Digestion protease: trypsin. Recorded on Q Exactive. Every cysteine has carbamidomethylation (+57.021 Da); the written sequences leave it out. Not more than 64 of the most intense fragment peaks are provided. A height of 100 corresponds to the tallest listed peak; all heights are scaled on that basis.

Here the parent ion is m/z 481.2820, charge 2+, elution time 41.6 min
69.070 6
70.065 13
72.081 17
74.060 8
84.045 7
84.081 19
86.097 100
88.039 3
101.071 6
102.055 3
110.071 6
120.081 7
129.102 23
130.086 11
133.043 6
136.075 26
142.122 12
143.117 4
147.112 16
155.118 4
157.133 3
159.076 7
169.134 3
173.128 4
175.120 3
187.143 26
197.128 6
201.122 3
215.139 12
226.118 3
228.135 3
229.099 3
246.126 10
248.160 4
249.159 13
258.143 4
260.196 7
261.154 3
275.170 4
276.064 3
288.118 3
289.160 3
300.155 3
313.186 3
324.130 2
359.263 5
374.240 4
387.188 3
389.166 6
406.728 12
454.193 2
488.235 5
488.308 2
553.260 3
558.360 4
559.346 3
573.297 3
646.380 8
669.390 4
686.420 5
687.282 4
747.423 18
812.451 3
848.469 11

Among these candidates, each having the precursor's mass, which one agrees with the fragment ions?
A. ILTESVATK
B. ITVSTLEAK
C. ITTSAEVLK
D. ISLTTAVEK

Best fit: C

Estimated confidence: 99%
Matched peaks:
y1: 147.112
y2: 260.196
y3: 359.263
y4: 488.308
y5: 559.346
y6: 646.380
y7: 747.423
y8: 848.469
b2: 215.139
y1-H2O: 129.102
y1-NH3: 130.086
b2-H2O: 197.128
a2: 187.143
internal SA: 159.076
internal SAE: 288.118
internal AEV: 300.155
internal SAEV: 387.188
internal TSAE: 389.166
imm. V: 72.081
imm. T: 74.060
imm. E-H2O: 84.045
imm. K-NH3: 84.081
imm. L/I: 86.097
imm. E: 102.055